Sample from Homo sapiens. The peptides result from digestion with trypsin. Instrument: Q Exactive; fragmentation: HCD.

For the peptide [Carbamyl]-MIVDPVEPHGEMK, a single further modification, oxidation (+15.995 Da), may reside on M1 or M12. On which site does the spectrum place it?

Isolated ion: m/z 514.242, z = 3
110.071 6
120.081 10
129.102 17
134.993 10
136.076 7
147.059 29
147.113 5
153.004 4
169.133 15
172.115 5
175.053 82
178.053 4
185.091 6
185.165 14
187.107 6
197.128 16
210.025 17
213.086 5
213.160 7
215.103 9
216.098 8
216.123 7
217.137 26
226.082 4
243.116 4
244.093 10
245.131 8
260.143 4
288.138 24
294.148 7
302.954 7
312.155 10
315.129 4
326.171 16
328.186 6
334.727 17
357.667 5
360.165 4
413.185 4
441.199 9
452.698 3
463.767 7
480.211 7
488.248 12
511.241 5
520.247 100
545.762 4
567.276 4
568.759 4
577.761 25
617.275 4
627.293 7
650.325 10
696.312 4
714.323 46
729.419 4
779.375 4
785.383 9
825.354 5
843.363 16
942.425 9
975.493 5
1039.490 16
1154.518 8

Putting the modification on M12 matches b1 at 175.053, y9²⁺ at 520.247 and y6 at 714.323; putting it on M1 does not. The peptide is [Carbamyl]-MIVDPVEPHGEM[Oxidation]K; the site is M12.

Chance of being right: 0.90
Fragment ions:
* 110.071 = H immonium
* 129.102 = y1-H2O
* 147.059 = a1
* 147.113 = y1
* 169.133 = int. PV-CO
* 175.053 = b1
* 185.091 = int. DP-CO
* 185.165 = int. IV-CO
* 187.107 = int. VD-CO
* 197.128 = int. PV
* 213.086 = int. DP
* 213.160 = int. IV
* 215.103 = int. VD
* 260.143 = a2
* 288.138 = b2
* 294.148 = y2
* 312.155 = int. VDP
* 326.171 = int. PVE
* 328.186 = int. IVD
* 357.667 = y6²⁺
* 413.185 = y7-H2O²⁺
* 441.199 = int. DPVE
* 480.211 = y4
* 488.248 = y9-CH4SO²⁺
* 511.241 = y9-H2O²⁺
* 520.247 = y9²⁺
* 545.762 = y10-CH4SO²⁺
* 568.759 = y10-H2O²⁺
* 577.761 = y10²⁺
* 617.275 = y5
* 627.293 = y11²⁺
* 650.325 = y6-CH4SO
* 696.312 = y6-H2O
* 714.323 = y6
* 825.354 = y7-H2O
* 843.363 = y7
* 942.425 = y8
* 975.493 = y9-CH4SO
* 1039.490 = y9
* 1154.518 = y10